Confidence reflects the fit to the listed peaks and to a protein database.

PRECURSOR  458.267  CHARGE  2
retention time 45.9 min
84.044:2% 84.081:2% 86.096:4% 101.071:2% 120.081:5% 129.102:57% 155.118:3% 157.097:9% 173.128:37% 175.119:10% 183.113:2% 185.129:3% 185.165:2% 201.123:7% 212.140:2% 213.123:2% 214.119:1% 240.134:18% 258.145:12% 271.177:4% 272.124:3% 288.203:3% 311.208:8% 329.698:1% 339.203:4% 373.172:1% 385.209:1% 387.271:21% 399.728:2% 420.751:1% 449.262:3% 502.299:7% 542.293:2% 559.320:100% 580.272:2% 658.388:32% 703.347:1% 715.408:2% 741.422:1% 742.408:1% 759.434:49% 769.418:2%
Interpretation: GVTVGDVIR (99%)
Intensity explained: 90%
Bond coverage: 7 of 8
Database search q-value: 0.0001
Protein match: Protein TRIGALACTOSYLDIACYLGLYCEROL 2 (KIW84_055277, A0A9D4WXR6)
Neutral mass: 914.519 Da
Stretches of unproven order: G1-V2
Annotated peaks:
84.044:2%[n/a] 84.081:2%[n/a] 86.096:4%[imm(L/I)] 101.071:2%[n/a] 120.081:5%[n/a] 129.102:57%[a2] 155.118:3%[n/a] 157.097:9%[b2] 173.128:37%[int VT-CO] 175.119:10%[y1] 183.113:2%[int VT-H2O] 185.129:3%[n/a] 185.165:2%[n/a] 201.123:7%[int VT] 212.140:2%[n/a] 213.123:2%[n/a] 214.119:1%[n/a] 240.134:18%[b3-H2O] 258.145:12%[b3] 271.177:4%[y2-NH3] 272.124:3%[int VGD] 288.203:3%[y2] 311.208:8%[n/a] 329.698:1%[y6++] 339.203:4%[b4-H2O] 373.172:1%[int TVGD] 385.209:1%[int GDVI] 387.271:21%[y3] 399.728:2%[n/a] 420.751:1%[y8-H2O++] 449.262:3%[parent-H2O++] 502.299:7%[y4] 542.293:2%[y5-NH3] 559.320:100%[y5] 580.272:2%[n/a] 658.388:32%[y6] 703.347:1%[n/a] 715.408:2%[n/a] 741.422:1%[n/a] 742.408:1%[y7-NH3] 759.434:49%[y7] 769.418:2%[n/a]

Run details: The sample derives from Lathyrus oleraceus. Sample details: material: chloroplast membrane fraction; extract: sucrose gradient membrane fraction, in-gel tryptic digest. The enzyme used for digestion was trypsin. The instrument in this experiment was Orbitrap Eclipse.